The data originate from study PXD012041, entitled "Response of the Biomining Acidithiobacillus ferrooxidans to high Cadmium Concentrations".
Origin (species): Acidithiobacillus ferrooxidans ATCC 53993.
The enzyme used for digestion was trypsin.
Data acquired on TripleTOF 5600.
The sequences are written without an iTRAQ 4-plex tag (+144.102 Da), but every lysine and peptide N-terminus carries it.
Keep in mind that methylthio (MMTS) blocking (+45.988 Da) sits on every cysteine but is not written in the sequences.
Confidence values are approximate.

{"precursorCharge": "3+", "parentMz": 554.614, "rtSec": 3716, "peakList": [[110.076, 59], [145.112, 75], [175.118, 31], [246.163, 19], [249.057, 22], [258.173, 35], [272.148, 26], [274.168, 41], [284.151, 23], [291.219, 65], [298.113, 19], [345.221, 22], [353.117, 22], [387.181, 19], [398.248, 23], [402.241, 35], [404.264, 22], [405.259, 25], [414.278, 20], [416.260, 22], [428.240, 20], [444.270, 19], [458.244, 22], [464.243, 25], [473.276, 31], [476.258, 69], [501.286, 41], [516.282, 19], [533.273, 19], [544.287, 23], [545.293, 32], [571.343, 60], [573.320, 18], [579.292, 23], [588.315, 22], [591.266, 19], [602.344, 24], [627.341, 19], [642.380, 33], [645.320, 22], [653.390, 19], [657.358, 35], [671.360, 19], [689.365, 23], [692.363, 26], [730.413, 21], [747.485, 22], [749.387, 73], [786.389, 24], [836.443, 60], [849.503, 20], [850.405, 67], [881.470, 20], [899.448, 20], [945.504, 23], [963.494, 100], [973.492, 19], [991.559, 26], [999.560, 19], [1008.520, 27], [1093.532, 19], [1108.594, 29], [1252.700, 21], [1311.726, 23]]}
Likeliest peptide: EVGASTHSFENALR, almost certain
Mods: only the fixed ones | Explained intensity: 25% | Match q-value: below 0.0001 | Neutral mass: 1660.820 Da
Fragment assignments:
145.112	whole tag
175.118	y_1
246.163	a_1
345.221	a_2
402.241	a_3
473.276	y_4
501.286	b_4
588.315	b_5
645.320	y_12^2
671.360	b_6-H2O
689.365	b_6
749.387	y_6
836.443	y_7
973.492	y_8